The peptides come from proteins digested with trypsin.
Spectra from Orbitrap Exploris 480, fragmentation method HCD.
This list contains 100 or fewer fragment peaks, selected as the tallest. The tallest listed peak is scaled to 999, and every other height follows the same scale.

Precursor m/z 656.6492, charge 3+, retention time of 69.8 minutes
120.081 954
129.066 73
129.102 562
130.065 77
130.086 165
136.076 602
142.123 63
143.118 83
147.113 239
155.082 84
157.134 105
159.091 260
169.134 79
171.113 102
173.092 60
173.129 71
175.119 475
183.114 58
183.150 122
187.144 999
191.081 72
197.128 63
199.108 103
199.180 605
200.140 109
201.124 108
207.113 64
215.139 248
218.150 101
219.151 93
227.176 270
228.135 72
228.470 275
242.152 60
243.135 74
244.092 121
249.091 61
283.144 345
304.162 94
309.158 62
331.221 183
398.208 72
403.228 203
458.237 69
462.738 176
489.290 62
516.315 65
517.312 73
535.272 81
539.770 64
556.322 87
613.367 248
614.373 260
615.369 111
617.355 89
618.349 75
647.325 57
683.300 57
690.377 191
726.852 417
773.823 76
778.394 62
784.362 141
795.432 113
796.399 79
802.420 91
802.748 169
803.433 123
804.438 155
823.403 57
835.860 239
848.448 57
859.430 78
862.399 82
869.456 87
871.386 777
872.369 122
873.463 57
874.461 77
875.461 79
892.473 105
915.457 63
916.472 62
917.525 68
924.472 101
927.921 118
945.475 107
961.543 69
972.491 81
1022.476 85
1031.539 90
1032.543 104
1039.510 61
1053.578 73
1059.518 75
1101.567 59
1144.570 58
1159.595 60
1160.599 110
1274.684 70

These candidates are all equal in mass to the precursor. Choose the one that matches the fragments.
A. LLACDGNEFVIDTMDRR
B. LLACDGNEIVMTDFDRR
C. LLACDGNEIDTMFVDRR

Answer: C

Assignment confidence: 99%
What each peak is: immonium F (120.08); y(1) (175.12); a(2) (199.18); b(2) (227.18); y(2) (331.22); y(7)++ (462.74); y(12)++ (726.85); y(13)++ (784.36); y(14)++ (835.86); y(15)++ (871.39); y(7) (924.47); y(16)++ (927.92); y(8)-NH3 (1022.48); y(8) (1039.51)